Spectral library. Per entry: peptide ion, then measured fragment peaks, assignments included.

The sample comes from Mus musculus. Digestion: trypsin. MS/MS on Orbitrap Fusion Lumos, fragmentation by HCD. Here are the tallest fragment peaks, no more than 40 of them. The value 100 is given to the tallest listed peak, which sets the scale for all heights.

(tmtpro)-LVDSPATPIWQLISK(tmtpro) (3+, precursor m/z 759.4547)
110.071 | 31
120.081 | 69
159.091 | 59 immonium W
169.097 | 42 int(PA)
178.368 | 51
178.375 | 82
183.149 | 31 int(PI-CO)
211.144 | 28 int(PI)
230.170 | 28
252.134 | 18
268.165 | 23
298.118 | 25
305.214 | 34 cleaved tag
315.145 | 31 int(WQ)
343.693 | 29
392.246 | 29
412.714 | 33
418.298 | 25 b1
421.720 | 25
451.320 | 61 y1
455.259 | 31
469.256 | 38
517.367 | 19 b2
525.282 | 19 int(PIWQ)
534.307 | 34
538.352 | 100 y2
632.393 | 39 b3
646.389 | 20
651.436 | 66 y3
686.379 | 23
693.410 | 17
719.425 | 81 b4
764.518 | 24 y4
887.512 | 30 b6
892.577 | 21 y5
955.516 | 46
970.553 | 23 b7-H2O
988.562 | 80 b7
1053.489 | 28
1198.699 | 38 b9
ID confidence: 99%

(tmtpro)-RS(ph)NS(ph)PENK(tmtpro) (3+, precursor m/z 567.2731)
110.071 | 20
136.062 | 21
152.056 | 35
171.076 | 17
175.119 | 21
178.369 | 33
230.170 | 28
233.180 | 21
272.172 | 16
285.119 | 23
305.214 | 39 cleaved tag
314.660 | 17 b2++
322.693 | 19 b3-H3PO4++
357.204 | 44
366.209 | 37
388.287 | 26
400.146 | 26
406.192 | 79 b4-H3PO4++
451.319 | 100 y1
477.262 | 25
495.951 | 21
501.955 | 40
507.959 | 62
510.666 | 20
518.800 | 18
522.356 | 19
534.614 | 45 p-H3PO4+++
534.979 | 17
540.617 | 31
565.363 | 25 y2
579.378 | 46
649.310 | 37
672.362 | 25
674.367 | 19
674.869 | 25
692.353 | 21
694.405 | 19 y3
720.348 | 50
791.457 | 49 y4
795.362 | 19
ID confidence: 99%